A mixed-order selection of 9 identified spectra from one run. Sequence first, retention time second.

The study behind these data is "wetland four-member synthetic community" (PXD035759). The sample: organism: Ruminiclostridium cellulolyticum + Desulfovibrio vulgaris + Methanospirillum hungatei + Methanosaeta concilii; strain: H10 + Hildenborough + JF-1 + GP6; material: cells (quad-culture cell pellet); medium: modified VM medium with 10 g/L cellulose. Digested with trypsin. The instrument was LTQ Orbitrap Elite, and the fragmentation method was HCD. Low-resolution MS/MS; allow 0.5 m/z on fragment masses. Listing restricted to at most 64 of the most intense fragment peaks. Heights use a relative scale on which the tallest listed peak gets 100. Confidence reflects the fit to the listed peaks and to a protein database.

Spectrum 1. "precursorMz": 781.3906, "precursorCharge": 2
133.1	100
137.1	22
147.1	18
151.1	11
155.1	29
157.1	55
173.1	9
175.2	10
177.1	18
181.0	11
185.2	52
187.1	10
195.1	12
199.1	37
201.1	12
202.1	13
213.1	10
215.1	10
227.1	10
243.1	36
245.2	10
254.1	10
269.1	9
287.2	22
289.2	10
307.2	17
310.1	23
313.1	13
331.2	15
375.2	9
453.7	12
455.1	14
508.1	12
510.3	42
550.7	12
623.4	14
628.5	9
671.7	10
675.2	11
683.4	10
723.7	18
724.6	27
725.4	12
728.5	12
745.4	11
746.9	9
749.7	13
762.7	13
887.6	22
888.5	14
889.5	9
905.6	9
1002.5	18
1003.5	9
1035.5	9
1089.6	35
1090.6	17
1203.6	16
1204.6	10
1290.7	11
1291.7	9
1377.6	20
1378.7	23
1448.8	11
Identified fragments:
y1 147.1
a2 157.1
b2 185.2
b3-H2O 254.1
y2 310.1
a4 331.2
y4 510.3
y5 623.4
b7 675.2
y6 724.6
y7 887.6
y7 13C 888.5
y8 1002.5
y8 13C 1003.5
b10-NH3 1035.5
y9 1089.6
y9 13C 1090.6
y10 1203.6
y10 13C 1204.6
y11 1290.7
y11 13C 1291.7
y12 1377.6
y13 1448.8
Match: LASSNSDYTISLYK
Reliability: secure
Elution time: 36.3 minutes

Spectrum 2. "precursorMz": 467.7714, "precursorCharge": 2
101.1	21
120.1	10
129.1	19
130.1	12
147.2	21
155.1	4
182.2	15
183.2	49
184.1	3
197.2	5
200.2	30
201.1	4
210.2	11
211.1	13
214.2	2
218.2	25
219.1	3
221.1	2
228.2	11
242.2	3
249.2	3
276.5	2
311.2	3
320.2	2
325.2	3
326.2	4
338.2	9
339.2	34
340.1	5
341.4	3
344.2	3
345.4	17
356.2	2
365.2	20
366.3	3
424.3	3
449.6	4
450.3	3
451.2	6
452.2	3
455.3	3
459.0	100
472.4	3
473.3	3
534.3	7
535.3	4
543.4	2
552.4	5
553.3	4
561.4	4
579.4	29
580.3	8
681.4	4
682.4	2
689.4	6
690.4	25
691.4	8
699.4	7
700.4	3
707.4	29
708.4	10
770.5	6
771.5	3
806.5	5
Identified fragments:
a1 101.1
immonium F 120.1
y1-H2O 129.1
y1 147.2
a2 200.2
b2-H2O 210.2
b2-NH3 211.1
y2 218.2
b2 228.2
b3-H2O 338.2
b3-NH3 339.2
y6-H2O^2 345.4
b3 356.2
y3 365.2
y3 13C 366.3
precursor-H2O^2 459.0
b5-H2O 552.4
y5-H2O 561.4
y5 579.4
y5 13C 580.3
y6-NH3 690.4
y6-NH3 13C 691.4
b6-H2O 699.4
y6 707.4
y6 13C 708.4
b7-H2O 770.5
y7 806.5
Match: QVQITFAK
Reliability: secure
Elution time: 24.3 minutes

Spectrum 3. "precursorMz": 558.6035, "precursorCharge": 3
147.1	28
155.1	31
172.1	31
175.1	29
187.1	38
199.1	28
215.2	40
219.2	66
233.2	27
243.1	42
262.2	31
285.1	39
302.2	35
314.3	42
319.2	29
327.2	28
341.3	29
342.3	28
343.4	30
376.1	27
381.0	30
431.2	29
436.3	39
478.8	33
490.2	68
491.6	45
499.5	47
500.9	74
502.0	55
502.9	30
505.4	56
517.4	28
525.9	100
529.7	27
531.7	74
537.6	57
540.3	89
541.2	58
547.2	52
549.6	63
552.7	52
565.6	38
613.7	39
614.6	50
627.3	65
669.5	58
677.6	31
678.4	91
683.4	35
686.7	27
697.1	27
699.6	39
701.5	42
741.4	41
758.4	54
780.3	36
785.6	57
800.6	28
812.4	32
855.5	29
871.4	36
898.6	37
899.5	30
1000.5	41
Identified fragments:
b2 172.1
y1 175.1
y2 262.2
b3 319.2
b4-NH3 431.2
y7^2 436.3
y4 490.2
y8^2 500.9
precursor-H2O^3 552.7
y10^2 613.7
y5 627.3
y11^2 678.4
y6 758.4
y13^2 780.3
y7 871.4
y8 1000.5
Match: NGM(+15.99)EIIELMHDISR
Reliability: secure
Elution time: 51.9 minutes

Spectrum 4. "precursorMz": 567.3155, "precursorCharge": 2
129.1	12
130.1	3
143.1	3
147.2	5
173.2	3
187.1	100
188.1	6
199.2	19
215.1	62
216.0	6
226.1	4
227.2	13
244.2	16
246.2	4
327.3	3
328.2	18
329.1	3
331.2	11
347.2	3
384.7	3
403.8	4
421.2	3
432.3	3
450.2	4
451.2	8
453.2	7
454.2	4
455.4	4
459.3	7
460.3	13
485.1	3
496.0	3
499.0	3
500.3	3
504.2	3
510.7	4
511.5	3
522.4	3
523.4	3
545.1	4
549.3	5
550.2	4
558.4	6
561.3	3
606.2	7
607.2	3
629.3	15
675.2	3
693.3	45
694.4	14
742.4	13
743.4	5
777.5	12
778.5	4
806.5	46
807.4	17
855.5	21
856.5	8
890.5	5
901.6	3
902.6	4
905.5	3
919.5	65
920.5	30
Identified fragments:
y1-H2O 129.1
y1 147.2
a2 187.1
b2 215.1
y2-NH3 227.2
y2 244.2
b3 328.2
y3 331.2
y7^2 347.2
y9-H2O^2 451.2
y5 459.3
y9^2 460.3
precursor-H2O^2 558.4
y6 606.2
y6 13C 607.2
y7 693.3
y7 13C 694.4
y8 806.5
y8 13C 807.4
b9 890.5
y9-H2O 901.6
y9-NH3 902.6
y9 919.5
y9 13C 920.5
Match: TIILSM(+15.99)GASPK
Reliability: secure
Elution time: 19.5 minutes

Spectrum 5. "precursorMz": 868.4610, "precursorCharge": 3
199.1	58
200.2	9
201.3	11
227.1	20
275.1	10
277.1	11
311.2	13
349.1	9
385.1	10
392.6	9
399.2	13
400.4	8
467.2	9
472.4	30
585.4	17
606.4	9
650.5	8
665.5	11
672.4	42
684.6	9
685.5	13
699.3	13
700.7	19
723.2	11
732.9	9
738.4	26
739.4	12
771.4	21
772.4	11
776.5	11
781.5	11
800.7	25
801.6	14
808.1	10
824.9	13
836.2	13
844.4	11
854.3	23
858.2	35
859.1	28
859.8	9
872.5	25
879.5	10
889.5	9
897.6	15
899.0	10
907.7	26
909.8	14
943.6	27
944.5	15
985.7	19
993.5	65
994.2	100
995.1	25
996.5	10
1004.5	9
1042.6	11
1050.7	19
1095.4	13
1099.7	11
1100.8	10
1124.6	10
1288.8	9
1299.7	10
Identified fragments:
y4 472.4
y5 585.4
b5 606.4
y6 672.4
y7 771.4
y7 13C 772.4
b14^2 781.5
y8 872.5
b8-H2O 879.5
y17^2 889.5
b8 897.6
y9 943.6
y9 13C 944.5
b9 994.2
b9 13C 995.1
y10 1042.6
b10 1095.4
Match: LTIDYYGAPTPIQQVATVSIPEAR
Reliability: secure
Elution time: 50.6 minutes

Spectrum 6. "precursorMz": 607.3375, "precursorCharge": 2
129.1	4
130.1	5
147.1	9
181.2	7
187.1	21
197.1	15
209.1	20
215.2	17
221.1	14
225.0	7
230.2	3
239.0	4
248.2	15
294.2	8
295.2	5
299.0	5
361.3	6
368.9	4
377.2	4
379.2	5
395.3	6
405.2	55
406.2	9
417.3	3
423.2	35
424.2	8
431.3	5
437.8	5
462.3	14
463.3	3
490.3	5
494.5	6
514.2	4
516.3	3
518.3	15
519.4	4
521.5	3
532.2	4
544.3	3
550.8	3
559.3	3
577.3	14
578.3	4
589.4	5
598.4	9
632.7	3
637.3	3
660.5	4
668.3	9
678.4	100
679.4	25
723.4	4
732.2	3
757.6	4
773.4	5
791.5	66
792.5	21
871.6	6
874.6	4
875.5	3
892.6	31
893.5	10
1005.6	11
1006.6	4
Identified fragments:
y1-H2O 129.1
y1-NH3 130.1
y1 147.1
a2 181.2
b2 209.1
y2-H2O 230.2
y2 248.2
a3 294.2
y3 361.3
a4 395.3
b4-H2O 405.2
b4 423.2
b4 13C 424.2
y4 462.3
y4 13C 463.3
b5-H2O 518.3
y5-H2O 559.3
y5 577.3
y5 13C 578.3
precursor-H2O^2 598.4
b6 637.3
y6-H2O 660.5
y6 678.4
y6 13C 679.4
y7-H2O 773.4
y7 791.5
y7 13C 792.5
y8-H2O 874.6
y8 892.6
y8 13C 893.5
y9 1005.6
y9 13C 1006.6
Match: (-17.03)-QPLTLTDTLTK
Reliability: secure
Elution time: 45.6 minutes

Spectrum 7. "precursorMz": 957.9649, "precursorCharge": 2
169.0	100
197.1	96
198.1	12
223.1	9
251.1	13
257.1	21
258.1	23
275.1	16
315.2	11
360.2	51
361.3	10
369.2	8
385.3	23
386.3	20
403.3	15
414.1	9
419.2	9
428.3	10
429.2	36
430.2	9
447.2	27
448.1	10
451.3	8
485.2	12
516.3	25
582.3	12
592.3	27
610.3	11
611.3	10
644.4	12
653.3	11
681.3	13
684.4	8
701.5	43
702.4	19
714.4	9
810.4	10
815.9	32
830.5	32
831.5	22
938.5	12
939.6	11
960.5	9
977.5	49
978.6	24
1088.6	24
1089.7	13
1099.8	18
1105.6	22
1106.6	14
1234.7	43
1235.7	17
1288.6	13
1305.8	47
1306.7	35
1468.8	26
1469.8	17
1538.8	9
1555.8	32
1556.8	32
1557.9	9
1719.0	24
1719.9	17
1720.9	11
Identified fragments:
a2 169.0
b2 197.1
y2-NH3 258.1
y2 275.1
b3 360.2
b3 13C 361.3
y3-H2O 385.3
y3 403.3
a4 419.2
b4-H2O 429.2
b4-H2O 13C 430.2
b4 447.2
b4 13C 448.1
y4 516.3
a5 582.3
b5-H2O 592.3
b5 610.3
y5 644.4
a6 or y11^2 653.3
b6 681.3
y6-NH3 684.4
y6 701.5
y6 13C 702.4
b7 810.4
y7 830.5
y7 13C 831.5
b8 938.5
y8-NH3 960.5
y8 977.5
y8 13C 978.6
y9-NH3 1088.6
y9-NH3 13C 1089.7
y9 1105.6
y9 13C 1106.6
y10 1234.7
y10 13C 1235.7
y11-NH3 1288.6
y11 1305.8
y11 13C 1306.7
y12 1468.8
y12 13C 1469.8
y13-NH3 1538.8
y13 1555.8
y13 13C 1556.8
y14 1719.0
y14 13C 1719.9
Match: PVYSYAEQFEGQLQQK
Reliability: secure
Elution time: 42.6 minutes

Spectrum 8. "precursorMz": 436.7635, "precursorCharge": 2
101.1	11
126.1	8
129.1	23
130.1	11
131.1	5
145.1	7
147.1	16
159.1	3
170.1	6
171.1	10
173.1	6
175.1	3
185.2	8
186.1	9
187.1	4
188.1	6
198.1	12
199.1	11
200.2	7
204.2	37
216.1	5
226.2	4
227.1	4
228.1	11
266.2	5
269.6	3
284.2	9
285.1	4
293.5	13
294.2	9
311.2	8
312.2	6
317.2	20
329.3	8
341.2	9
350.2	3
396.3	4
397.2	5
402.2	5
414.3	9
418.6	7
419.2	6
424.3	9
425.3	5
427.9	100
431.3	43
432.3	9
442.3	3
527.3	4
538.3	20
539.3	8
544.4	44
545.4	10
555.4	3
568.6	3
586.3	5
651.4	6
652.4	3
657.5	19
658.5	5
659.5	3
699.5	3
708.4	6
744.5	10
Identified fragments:
a1 101.1
y1-H2O 129.1
y1 147.1
y2-H2O 186.1
a2 188.1
b2-H2O 198.1
y2 204.2
b2 216.1
b3-H2O 311.2
y3 317.2
b3 or y6^2 329.3
y4-NH3 or a4 414.3
b4-H2O 424.3
precursor-H2O^2 427.9
y4 431.3
y4 13C 432.3
b4 442.3
b5-H2O 538.3
y5 544.4
y5 13C 545.4
b6-H2O 651.4
y6 657.5
y6 13C 658.5
b7-H2O 708.4
y7 744.5
Match: QSIINLGK
Reliability: secure
Elution time: 23.2 minutes

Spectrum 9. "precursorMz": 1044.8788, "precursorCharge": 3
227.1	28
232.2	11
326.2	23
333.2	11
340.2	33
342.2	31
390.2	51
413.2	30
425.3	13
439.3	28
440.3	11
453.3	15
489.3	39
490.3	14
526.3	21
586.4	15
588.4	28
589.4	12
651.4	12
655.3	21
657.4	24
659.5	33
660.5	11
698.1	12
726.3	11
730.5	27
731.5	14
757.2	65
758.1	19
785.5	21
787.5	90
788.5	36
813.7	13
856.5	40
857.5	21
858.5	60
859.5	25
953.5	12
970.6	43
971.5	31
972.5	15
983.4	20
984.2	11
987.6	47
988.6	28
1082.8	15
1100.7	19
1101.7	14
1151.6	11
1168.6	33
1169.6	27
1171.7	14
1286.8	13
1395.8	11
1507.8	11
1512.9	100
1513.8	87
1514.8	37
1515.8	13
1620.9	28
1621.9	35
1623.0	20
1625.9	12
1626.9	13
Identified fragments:
y2 232.2
b3 326.2
y3 333.2
y4 390.2
b4 439.3
b4 13C 440.3
y5 489.3
y5 13C 490.3
b5 586.4
y6 588.4
y6 13C 589.4
b6 657.4
y7 659.5
y7 13C 660.5
b13^2 698.1
y8 730.5
y8 13C 731.5
y16^2 757.2
b7 785.5
y9 787.5
y9 13C 788.5
y17^2 813.7
b8 856.5
b8 13C 857.5
y10 858.5
b9-NH3 953.5
b9 970.6
b9 13C 971.5
y20^2 983.4
y11 987.6
y11 13C 988.6
y12 1100.7
y12 13C 1101.7
b11-NH3 1151.6
b11 1168.6
b11 13C 1169.6
y13 1171.7
y14 1286.8
b14 1507.8
y16 1512.9
y16 13C 1513.8
b15 1620.9
b15 13C 1621.9
y17 1625.9
y17 13C 1626.9
Match: DPIIFAQANPTPEILPEDALEAGAAVVGTGR
Reliability: secure
Elution time: 52.3 minutes